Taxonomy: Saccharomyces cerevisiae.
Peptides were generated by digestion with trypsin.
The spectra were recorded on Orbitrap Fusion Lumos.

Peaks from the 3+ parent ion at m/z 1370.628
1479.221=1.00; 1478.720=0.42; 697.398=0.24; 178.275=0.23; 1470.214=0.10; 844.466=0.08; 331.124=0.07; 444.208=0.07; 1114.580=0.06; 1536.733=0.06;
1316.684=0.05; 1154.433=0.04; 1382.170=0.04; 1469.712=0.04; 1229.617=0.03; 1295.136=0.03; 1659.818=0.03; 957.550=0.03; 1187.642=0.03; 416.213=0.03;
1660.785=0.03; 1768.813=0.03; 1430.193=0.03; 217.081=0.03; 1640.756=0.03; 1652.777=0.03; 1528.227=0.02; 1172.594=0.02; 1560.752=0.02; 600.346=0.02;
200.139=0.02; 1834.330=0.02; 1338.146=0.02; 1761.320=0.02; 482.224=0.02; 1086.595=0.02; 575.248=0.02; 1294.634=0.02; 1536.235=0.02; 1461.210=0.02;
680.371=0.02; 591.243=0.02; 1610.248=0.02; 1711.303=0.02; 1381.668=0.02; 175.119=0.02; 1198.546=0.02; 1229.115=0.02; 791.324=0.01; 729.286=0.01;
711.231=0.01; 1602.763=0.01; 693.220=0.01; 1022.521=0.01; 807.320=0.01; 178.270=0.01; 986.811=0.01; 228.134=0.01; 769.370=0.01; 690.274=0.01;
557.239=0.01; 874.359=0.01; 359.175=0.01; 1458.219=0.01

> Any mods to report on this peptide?
Yes; oxidation on M9.

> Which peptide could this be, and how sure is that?
1) SENLMDTTM[Oxidation]DPPSSMNDALREVVEDETELFPPNLTR, secure

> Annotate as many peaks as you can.
y1 = 175.12 | y5 = 600.35 | y6 = 697.40 | y7 = 844.47 | y8 = 957.55 | y9 = 1086.60 | y10 = 1187.64 | y11 = 1316.68 | y13 = 1560.75 | y14 = 1659.82 | y17^2 = 1022.52 | y19^2 = 1114.58 | y21^2 = 1229.12 | y22^2 = 1294.63 | y23^2 = 1338.15 | y24^2 = 1381.67 | y25^2 = 1430.19 | y26^2 = 1478.72 | y27^2 = 1536.24 | b2 = 217.08 | b3 = 331.12 | b4 = 444.21 | b5 = 575.25 | b6 = 690.27 | b7 = 791.32 | b10 = 1154.43 | y6-NH3 = 680.37 | y26-H2O^2 = 1469.71 | y26-NH3^2 = 1470.21 | b5-H2O = 557.24 | b8-H2O = 874.36 | a4 = 416.21 | internal-NL-CO = 200.14 | internal-NL = 228.13 | internal-NLM = 359.18 | y21^2 M+1 = 1229.62 | y22^2 M+1 = 1295.14 | y24^2 M+1 = 1382.17 | y26^2 M+1 = 1479.22 | y27^2 M+1 = 1536.73

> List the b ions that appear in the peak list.
b2, b3, b4, b5, b6, b7 and b10.

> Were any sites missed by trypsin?
1 missed: after R20.

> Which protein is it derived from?
DNA replication licensing factor MCM7 (MCM7, P38132), residues 163 to 198.